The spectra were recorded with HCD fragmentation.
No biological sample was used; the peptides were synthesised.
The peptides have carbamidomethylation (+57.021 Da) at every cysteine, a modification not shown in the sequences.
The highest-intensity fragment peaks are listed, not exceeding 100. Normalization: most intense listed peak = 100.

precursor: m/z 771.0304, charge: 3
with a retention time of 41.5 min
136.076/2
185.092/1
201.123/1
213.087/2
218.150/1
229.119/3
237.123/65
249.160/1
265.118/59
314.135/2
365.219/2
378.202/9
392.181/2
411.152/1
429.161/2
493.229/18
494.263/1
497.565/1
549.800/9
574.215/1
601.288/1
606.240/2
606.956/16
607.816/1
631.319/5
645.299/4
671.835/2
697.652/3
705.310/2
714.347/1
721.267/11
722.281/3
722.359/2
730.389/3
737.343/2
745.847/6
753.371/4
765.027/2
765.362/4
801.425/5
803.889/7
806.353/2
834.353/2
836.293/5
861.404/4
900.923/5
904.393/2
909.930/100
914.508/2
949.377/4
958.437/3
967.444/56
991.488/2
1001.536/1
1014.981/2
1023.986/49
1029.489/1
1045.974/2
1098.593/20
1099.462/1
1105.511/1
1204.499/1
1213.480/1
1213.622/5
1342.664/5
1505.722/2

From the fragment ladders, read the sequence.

From precursor m/z 771.0304 and charge 3+, the neutral mass comes to 2310.069 Da.

y series, reading in from the C-terminus, initial value water plus a proton (19.018):
y2 218.150: +199.132 = a gap that fits A + K (order open)
y3 365.219: +147.069 = F
y4 494.263: +129.044 = E
y5 631.319: +137.056 = H
y6 730.389: +99.070 = V
y7 801.425: +71.036 = A
y8 914.508: +113.083 = L/I
y9 1001.536: +87.028 = S
y10 1098.593: +97.057 = P
y11 1213.622: +115.029 = D
y12 1342.664: +129.042 = E
y13 1505.722: +163.058 = Y
Delta (MH+ - last y): 805.35 = a gap that this step does not resolve

Series: b; read from: N-terminus; start: a proton (1.007):
b2 265.118: +264.111 = a gap that fits T + Y (order open)
b3 378.202: +113.084 = L/I
b4 493.229: +115.027 = D
b6 705.310: +212.081 = a gap that fits D + P (order open)
b7 806.353: +101.043 = T
b? 1213.480: +407.127 = a gap that this step does not resolve

Result: [264.111]LD[212.081]TYEDPSLAVHEF[199.132], incomplete where a mass is shown. L = Leu or Ile.

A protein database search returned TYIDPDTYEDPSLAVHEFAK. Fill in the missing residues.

Gap 264.111 -> TY (264.111)
Gap 212.081 -> PD (212.080)
Gap 199.132 -> AK (199.132)
The whole peptide comes to 2310.069 Da, against 2310.069 measured.

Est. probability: 99%
Ions assigned: 136.076 (imm(Y)) | 185.092 (internal PS) | 201.123 (y2-NH3+) | 213.087 (internal DP) | 218.150 (y2+) | 229.119 (internal ID) | 237.123 (a2+) | 265.118 (b2+) | 314.135 (internal PDT) | 365.219 (y3+) | 378.202 (b3+) | 392.181 (internal YID) | 429.161 (internal DPDT) | 493.229 (b4+) | 494.263 (y4+) | 549.800 (y10++) | 606.240 (internal PDTYE) | 631.319 (y5+) | 645.299 (y17+++) | 671.835 (y12++) | 705.310 (b6+) | 721.267 (internal PDTYED) | 730.389 (y6+) | 737.343 (y19+++) | 753.371 (y13++) | 765.027 (precursor-H2O+++) | 765.362 (precursor-NH3+++) | 801.425 (y7+) | 803.889 (y14++) | 806.353 (b7+) | 861.404 (y15++) | 900.923 (y16-H2O++) | 909.930 (y16++) | 914.508 (y8+) | 958.437 (y17-H2O++) | 967.444 (y17++) | 1001.536 (y9+) | 1014.981 (y18-H2O++) | 1023.986 (y18++) | 1098.593 (y10+) | 1105.511 (y19++) | 1213.480 (b10+) | 1213.622 (y11+) | 1342.664 (y12+) | 1505.722 (y13+)